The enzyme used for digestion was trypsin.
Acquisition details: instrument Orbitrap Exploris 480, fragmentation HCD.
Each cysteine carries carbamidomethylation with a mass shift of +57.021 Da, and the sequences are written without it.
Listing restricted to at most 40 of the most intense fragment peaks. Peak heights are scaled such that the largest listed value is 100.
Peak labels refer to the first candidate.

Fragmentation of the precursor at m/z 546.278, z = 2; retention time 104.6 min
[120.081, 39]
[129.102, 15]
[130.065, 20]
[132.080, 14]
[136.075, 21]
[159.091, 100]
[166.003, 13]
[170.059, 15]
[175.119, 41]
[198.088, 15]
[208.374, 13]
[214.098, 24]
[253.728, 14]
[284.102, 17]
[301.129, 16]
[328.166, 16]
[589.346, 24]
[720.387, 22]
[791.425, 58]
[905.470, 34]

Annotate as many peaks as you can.
159.091 [immonium W] | 791.425 [y7+] | 175.119 [y1+] | 905.470 [y8+] | 589.346 [y5+] | 720.387 [y6+] | 284.102 [b2-NH3+] | 301.129 [b2+]

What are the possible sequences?
WNAMAMVLR
Est. probability: 0.99
Close rivals: n/a

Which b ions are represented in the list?
b2.

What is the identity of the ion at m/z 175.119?
The identity of the m/z 175.119 peak is y1+: the last residue (R), charge 1+.

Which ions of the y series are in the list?
y1, y5, y6, y7 and y8.